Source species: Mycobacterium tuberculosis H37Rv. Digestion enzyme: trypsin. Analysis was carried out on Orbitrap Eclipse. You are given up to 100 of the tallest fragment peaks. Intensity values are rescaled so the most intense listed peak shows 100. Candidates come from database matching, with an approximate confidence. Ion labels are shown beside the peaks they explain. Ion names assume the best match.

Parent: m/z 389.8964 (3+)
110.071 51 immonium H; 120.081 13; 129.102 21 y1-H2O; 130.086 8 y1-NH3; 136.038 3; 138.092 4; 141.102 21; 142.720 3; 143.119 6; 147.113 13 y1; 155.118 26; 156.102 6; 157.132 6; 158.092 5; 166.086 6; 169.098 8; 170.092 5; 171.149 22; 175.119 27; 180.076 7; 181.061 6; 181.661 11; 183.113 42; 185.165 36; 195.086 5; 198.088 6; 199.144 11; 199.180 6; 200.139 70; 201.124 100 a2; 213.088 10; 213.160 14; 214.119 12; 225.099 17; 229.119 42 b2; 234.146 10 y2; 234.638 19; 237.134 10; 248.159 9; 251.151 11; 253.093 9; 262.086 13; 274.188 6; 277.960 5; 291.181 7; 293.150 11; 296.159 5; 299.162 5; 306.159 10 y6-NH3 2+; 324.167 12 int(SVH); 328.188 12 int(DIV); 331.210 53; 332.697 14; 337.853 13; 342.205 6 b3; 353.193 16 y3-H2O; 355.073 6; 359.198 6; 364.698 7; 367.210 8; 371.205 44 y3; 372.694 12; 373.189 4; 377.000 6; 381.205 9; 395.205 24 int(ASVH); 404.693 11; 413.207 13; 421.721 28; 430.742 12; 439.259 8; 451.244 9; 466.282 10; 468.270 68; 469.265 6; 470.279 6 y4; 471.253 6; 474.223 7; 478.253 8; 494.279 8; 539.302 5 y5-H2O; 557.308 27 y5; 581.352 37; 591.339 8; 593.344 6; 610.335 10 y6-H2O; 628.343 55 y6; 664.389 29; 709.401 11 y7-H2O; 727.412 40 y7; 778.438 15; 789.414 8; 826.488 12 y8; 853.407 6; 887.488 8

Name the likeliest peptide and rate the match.
LDIVVASVHSK
Est. probability: 99%

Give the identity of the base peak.
mz=201.124; ion=a2; description=the first 2 residues (LD), charge 1+, minus CO

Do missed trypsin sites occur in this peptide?
Missed cleavages: none.

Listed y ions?
y1, y2, y3, y4, y5, y6, y7 and y8.

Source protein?
Polymerase/histidinol phosphatase N-terminal domain-containing protein (Rv3856c, P96221), residues 191 to 201.